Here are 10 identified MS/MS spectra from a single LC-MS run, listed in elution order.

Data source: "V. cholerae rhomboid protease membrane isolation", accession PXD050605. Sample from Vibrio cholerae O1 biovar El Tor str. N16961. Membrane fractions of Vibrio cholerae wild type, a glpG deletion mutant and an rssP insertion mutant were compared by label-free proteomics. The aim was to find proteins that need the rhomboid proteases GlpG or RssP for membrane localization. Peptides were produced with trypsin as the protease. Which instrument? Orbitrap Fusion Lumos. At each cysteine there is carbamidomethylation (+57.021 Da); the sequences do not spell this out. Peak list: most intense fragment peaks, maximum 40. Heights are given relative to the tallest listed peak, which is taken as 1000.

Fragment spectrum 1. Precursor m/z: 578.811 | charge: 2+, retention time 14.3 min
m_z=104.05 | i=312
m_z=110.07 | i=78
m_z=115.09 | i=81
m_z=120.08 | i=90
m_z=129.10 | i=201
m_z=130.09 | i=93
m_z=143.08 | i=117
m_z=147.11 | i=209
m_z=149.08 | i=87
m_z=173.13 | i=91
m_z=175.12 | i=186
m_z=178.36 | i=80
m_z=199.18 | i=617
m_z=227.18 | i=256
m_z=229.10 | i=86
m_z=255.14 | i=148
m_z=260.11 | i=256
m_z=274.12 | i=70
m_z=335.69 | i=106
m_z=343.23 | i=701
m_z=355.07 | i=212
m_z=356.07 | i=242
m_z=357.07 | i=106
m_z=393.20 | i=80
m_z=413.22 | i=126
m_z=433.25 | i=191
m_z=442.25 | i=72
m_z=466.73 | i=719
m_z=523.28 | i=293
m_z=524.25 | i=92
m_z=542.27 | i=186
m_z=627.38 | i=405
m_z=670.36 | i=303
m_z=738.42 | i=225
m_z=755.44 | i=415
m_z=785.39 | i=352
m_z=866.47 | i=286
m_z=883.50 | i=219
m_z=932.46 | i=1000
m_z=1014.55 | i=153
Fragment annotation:
* 104.05 = M immonium
* 115.09 = a2
* 129.10 = y1-H2O
* 130.09 = y1-NH3
* 143.08 = b2
* 147.11 = y1
* 274.12 = b3
* 343.23 = y3
* 442.25 = y8^2
* 627.38 = y6
* 738.42 = y7-NH3
* 755.44 = y7
* 866.47 = y8-NH3
* 883.50 = y8
Best match: AAMQQGNIPVK
Match confidence: 99%
Elemental formula: C49H85N15O15S
Monoisotopic mass: 1155.6070 Da
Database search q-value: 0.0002

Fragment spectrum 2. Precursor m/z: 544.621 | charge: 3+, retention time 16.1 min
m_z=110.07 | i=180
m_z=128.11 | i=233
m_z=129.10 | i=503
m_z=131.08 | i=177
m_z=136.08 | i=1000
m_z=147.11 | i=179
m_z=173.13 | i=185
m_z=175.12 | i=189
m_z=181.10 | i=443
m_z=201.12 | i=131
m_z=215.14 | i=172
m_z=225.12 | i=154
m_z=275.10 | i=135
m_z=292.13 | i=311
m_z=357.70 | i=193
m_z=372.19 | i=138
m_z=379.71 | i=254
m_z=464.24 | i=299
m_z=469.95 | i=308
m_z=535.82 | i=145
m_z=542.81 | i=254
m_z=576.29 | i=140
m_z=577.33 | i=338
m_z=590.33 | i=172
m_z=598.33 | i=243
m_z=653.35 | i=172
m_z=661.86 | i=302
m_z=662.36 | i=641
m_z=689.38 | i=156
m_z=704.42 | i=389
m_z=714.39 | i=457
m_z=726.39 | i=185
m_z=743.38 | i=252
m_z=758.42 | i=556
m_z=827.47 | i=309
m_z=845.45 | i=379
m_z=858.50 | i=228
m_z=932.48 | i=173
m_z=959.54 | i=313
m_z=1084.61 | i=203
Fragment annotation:
* 110.07 = H immonium
* 136.08 = Y immonium
* 173.13 = TV-CO internal
* 175.12 = y1
* 201.12 = TV internal
* 215.14 = IT internal
* 275.10 = b2-NH3
* 292.13 = b2
* 357.70 = y6^2
* 464.24 = y4
* 542.81 = y10^2
* 577.33 = y5
* 598.33 = y11-NH3^2
* 661.86 = y12-H2O^2
* 662.36 = y12-NH3^2
* 714.39 = y6
* 726.39 = y13-NH3^2
* 827.47 = y7
* 1084.61 = y10
Best match: YQQQGTVLHITSTR
Match confidence: 99%
Elemental formula: C70H114N22O23
Monoisotopic mass: 1630.8427 Da
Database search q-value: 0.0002

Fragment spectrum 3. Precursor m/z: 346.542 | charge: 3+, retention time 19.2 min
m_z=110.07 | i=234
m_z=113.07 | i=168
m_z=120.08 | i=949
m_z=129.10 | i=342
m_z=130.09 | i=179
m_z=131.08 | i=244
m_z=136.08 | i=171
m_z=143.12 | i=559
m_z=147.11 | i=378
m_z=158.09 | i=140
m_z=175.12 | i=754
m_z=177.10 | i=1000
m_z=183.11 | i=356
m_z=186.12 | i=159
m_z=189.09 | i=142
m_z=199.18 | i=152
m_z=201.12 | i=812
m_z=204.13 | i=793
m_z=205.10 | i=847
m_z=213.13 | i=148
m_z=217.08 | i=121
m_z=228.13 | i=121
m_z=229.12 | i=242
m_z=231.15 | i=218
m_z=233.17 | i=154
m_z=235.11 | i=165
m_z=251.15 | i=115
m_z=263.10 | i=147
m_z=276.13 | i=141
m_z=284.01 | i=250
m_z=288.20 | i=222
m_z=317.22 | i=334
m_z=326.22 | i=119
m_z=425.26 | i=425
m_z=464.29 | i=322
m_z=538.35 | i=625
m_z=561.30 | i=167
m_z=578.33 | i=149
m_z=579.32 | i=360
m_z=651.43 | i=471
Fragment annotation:
* 110.07 = H immonium
* 131.08 = a2
* 158.09 = y1-NH3
* 175.12 = y1
* 213.13 = y3^2
* 288.20 = y2
* 326.22 = y5^2
* 425.26 = y3
* 538.35 = y4
* 651.43 = y5
Best match: GTDIILHLR
Match confidence: 99%
Elemental formula: C46H80N14O13
Monoisotopic mass: 1036.6029 Da
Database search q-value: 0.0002

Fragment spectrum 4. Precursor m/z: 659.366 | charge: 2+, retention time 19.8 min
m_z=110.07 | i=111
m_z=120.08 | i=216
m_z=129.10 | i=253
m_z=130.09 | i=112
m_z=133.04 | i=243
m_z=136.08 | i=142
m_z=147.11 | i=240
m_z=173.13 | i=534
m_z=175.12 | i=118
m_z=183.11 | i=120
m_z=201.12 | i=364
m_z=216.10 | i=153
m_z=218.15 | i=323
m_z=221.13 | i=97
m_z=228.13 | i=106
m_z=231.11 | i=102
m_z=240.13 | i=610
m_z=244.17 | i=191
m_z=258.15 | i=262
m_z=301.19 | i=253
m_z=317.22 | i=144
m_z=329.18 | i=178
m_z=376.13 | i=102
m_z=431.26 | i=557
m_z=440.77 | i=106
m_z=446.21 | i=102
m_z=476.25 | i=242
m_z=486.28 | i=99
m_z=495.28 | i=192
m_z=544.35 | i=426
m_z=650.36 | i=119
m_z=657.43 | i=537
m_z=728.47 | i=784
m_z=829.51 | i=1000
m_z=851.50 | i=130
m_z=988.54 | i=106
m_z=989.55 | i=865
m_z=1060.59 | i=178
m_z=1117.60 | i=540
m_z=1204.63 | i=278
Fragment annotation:
* 129.10 = y1-H2O
* 130.09 = y1-NH3
* 133.04 = C(cam) immonium
* 147.11 = y1
* 173.13 = a2
* 183.11 = b2-H2O
* 201.12 = b2
* 216.10 = SGA internal
* 218.15 = y2
* 228.13 = IN internal
* 240.13 = b3-H2O
* 258.15 = b3
* 301.19 = a4
* 317.22 = y3
* 329.18 = b4
* 376.13 = SGAC internal
* 431.26 = y4
* 446.21 = CTAL internal
* 486.28 = y9-H2O^2
* 495.28 = y9^2
* 544.35 = y5
* 650.36 = precursor-H2O^2
* 657.43 = y6
* 728.47 = y7
* 829.51 = y8
* 989.55 = y9
* 1060.59 = y10
* 1117.60 = y11
* 1204.63 = y12
Best match: LSGACTALINVAK
Match confidence: 99%
Elemental formula: C56H100N16O18S
Monoisotopic mass: 1316.7122 Da
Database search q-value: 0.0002

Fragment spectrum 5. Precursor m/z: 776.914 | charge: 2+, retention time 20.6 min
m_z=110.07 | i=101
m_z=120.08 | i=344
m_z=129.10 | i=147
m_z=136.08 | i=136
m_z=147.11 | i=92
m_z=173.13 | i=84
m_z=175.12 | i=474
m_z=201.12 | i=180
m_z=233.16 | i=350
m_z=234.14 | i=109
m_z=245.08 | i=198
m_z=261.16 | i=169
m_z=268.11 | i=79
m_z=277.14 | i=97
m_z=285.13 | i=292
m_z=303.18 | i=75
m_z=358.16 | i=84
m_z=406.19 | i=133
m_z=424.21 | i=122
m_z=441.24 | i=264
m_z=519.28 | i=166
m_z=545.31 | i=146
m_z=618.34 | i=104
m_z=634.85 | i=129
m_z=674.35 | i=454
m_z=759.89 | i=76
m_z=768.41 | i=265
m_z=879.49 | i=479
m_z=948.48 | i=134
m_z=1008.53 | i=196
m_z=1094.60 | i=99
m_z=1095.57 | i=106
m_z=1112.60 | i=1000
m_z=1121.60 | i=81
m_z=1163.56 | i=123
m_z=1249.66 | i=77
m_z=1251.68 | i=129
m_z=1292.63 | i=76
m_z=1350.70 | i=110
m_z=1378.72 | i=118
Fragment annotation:
* 110.07 = H immonium
* 120.08 = F immonium
* 175.12 = y1
* 245.08 = DE internal
* 285.13 = b2
* 358.16 = LDE internal
* 424.21 = b3-NH3
* 441.24 = b3
* 545.31 = y4
* 634.85 = y10^2
* 674.35 = y5
* 768.41 = precursor-NH3^2
* 879.49 = b7
* 1008.53 = b8
* 1095.57 = y9-NH3
* 1112.60 = y9
* 1249.66 = b10
* 1251.68 = y10-NH3
* 1378.72 = b11
Best match: FHRPILDELQER
Match confidence: 99%
Elemental formula: C69H109N21O20
Monoisotopic mass: 1551.8158 Da
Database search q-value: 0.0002

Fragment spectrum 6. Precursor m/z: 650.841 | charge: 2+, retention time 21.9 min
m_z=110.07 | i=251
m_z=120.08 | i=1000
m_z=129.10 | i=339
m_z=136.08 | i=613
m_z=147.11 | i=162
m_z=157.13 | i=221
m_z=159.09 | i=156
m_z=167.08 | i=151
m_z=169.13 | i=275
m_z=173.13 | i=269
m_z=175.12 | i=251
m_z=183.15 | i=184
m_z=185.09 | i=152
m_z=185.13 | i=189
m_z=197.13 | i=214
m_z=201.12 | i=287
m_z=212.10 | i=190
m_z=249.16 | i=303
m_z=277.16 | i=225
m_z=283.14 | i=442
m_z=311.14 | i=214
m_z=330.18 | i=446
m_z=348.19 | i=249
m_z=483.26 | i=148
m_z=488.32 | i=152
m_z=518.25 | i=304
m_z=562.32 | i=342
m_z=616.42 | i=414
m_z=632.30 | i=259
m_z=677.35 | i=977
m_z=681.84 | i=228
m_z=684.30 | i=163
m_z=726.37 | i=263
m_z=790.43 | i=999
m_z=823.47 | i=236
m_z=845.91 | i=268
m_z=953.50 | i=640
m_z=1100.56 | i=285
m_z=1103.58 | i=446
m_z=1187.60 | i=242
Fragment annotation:
* 120.08 = F immonium
* 129.10 = y1-H2O
* 136.08 = Y immonium
* 147.11 = y1
* 157.13 = IA-CO internal
* 173.13 = a2
* 185.13 = IA internal
* 201.12 = b2
* 249.16 = YI-CO internal
* 277.16 = YI internal
* 283.14 = FY-CO internal
* 311.14 = FY internal
* 330.18 = b3-H2O
* 348.19 = b3
* 562.32 = y6
* 677.35 = y7
* 790.43 = y8
* 953.50 = y9
* 1100.56 = y10
* 1187.60 = y11
Best match: LSFYIDGSSIAK
Match confidence: 99%
Elemental formula: C60H93N13O19
Monoisotopic mass: 1299.6711 Da
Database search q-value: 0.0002

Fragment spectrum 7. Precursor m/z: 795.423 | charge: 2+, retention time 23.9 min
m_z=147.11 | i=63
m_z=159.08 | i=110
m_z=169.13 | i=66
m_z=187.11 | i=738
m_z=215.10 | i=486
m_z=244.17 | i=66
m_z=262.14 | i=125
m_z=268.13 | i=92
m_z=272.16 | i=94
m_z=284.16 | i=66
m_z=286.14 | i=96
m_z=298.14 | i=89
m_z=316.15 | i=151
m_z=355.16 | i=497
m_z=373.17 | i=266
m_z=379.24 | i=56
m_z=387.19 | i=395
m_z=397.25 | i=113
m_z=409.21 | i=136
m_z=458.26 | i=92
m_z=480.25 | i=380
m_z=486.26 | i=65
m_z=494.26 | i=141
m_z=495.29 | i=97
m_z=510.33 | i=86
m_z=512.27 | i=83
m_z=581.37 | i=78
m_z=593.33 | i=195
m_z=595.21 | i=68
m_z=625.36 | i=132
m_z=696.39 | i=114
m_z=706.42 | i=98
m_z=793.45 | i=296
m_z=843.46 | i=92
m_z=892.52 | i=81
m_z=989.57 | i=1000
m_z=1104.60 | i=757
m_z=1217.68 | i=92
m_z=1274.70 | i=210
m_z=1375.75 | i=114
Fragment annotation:
* 147.11 = y1
* 159.08 = TG internal
* 187.11 = a2
* 215.10 = b2
* 262.14 = y2
* 272.16 = TGI internal
* 284.16 = PVS internal
* 286.14 = GID internal
* 298.14 = b3-H2O
* 316.15 = b3
* 355.16 = b4-H2O
* 373.17 = b4
* 387.19 = TGID internal
* 397.25 = PVSL internal
* 409.21 = y3
* 458.26 = a5
* 480.25 = y4
* 486.26 = b5
* 495.29 = y9^2
* 510.33 = PVSLI internal
* 581.37 = PVSLIA internal
* 593.33 = y5
* 706.42 = y6
* 793.45 = y7
* 892.52 = y8
* 989.57 = y9
* 1104.60 = y10
* 1217.68 = y11
* 1274.70 = y12
* 1375.75 = y13
Best match: DVTGIDPVSLIAFDK
Match confidence: 99%
Elemental formula: C72H116N16O24
Monoisotopic mass: 1588.8348 Da
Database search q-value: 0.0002

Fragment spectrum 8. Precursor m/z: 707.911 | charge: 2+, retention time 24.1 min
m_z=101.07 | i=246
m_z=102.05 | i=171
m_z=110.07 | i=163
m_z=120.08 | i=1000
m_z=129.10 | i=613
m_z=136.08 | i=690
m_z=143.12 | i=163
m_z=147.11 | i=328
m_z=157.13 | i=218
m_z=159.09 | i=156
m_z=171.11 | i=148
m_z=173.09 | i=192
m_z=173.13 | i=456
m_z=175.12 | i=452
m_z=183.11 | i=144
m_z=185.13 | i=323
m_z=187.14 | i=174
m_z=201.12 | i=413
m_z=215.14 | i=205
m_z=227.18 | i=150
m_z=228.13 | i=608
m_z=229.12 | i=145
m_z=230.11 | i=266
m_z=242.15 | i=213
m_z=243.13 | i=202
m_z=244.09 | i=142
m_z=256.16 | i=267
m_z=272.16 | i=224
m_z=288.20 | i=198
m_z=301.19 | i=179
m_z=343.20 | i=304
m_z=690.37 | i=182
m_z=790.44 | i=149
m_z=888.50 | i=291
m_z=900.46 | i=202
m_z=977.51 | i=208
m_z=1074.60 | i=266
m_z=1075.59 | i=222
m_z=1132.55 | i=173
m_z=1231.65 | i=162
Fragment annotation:
* 129.10 = y1-H2O
* 147.11 = y1
* 201.12 = y2-NH3
* 228.13 = b2
* 888.50 = y8
* 1074.60 = y10
Best match: LNLSVTDLLDIAK
Match confidence: 90%
Elemental formula: C63H111N15O21
Monoisotopic mass: 1413.8079 Da
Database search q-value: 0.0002

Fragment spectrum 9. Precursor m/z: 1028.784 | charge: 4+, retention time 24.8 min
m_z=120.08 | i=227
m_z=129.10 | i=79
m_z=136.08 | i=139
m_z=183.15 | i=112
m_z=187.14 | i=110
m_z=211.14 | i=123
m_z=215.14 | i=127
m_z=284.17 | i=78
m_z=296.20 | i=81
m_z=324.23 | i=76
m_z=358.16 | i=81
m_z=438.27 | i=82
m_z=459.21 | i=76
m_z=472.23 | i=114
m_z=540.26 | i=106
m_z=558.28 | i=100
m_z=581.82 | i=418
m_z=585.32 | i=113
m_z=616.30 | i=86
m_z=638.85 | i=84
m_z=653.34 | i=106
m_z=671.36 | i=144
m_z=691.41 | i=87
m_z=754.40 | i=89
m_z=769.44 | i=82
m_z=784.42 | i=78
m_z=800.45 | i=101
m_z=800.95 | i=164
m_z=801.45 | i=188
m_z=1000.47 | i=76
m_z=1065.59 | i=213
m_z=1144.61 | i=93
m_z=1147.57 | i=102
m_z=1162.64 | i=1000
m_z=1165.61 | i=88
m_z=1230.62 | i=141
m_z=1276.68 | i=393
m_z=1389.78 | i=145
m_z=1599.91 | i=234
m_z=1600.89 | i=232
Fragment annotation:
* 120.08 = F immonium
* 129.10 = y1-H2O
* 183.15 = PI-CO internal
* 187.14 = a2
* 211.14 = PI internal
* 215.14 = b2
* 284.17 = y2
* 296.20 = b3-H2O
* 324.23 = PII internal
* 358.16 = DEL internal
* 438.27 = PIIN internal
* 459.21 = DELT internal
* 472.23 = y4
* 540.26 = b5-H2O
* 558.28 = b5
* 581.82 = y11^2
* 585.32 = y5
* 638.85 = y12^2
* 653.34 = b6-H2O
* 671.36 = b6
* 754.40 = b7-H2O
* 769.44 = y7
* 800.45 = y15^2
* 800.95 = y15^2 M+1
* 801.45 = y15^2 M+2
* 1065.59 = y10
* 1147.57 = b11
* 1162.64 = y11
* 1230.62 = b12-H2O
* 1276.68 = y12
* 1389.78 = y13
* 1599.91 = y15
Best match: LTVDELTGGNFTITNGGVFGSLMSTPIINPPQAAILGMHK
Match confidence: 90%
Elemental formula: C183H295N47O56S2
Monoisotopic mass: 4111.1122 Da
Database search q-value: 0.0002

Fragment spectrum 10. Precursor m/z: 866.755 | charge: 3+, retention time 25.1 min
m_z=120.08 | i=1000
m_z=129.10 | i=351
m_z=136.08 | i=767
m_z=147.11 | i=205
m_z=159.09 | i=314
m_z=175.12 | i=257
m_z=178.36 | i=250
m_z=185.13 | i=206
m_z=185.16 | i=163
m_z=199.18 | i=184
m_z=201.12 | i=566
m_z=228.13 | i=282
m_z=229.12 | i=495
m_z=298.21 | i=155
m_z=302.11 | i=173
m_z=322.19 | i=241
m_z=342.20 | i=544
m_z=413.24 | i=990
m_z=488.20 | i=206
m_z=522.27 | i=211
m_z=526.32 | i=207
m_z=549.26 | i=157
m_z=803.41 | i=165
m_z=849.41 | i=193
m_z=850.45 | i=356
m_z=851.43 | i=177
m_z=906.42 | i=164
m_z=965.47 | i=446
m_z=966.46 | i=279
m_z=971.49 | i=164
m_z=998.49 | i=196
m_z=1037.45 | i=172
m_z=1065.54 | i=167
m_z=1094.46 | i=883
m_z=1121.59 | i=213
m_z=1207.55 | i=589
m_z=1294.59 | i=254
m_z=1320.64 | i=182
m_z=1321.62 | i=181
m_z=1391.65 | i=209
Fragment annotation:
* 120.08 = F immonium
* 136.08 = Y immonium
* 159.09 = W immonium
* 175.12 = y1
* 302.11 = b2
* 322.19 = y2
* 488.20 = b3
* 522.27 = y4
* 850.45 = y7
* 965.47 = y8
* 1294.59 = y11
Best match: WDWVLGTGIYIDDVDTQVAEFR
Match confidence: 90%
Elemental formula: C120H172N28O37
Monoisotopic mass: 2597.2438 Da
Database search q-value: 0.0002
Another precursor seems to contribute: DIIAILGMDELSEADK/2 at m/z 866.94, with y1 147.11, b2 229.12, b3 342.20, b4 413.24, y5 549.26, y9 1037.45, y10 1094.46, y11 1207.55, y12 1320.64